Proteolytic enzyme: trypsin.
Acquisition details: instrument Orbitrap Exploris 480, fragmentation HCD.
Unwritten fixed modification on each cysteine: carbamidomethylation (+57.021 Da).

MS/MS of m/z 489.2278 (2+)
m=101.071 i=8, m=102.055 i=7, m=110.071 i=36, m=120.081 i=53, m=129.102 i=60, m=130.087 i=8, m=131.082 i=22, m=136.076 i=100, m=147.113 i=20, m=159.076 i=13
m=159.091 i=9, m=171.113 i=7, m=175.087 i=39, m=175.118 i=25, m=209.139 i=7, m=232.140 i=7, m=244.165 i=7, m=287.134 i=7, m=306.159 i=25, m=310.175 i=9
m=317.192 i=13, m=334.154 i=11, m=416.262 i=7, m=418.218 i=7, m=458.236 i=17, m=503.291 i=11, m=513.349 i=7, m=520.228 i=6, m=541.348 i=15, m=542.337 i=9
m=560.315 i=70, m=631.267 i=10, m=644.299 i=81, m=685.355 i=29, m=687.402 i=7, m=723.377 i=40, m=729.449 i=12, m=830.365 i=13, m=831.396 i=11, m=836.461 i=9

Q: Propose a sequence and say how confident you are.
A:
* FWGEGPER: confident

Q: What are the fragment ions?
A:
102.055	imm(E)
120.081	imm(F)
159.091	imm(W)
175.118	y1
287.134	y2-NH3
306.159	a2
334.154	b2
458.236	y4
644.299	y6
830.365	y7

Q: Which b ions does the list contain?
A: b2.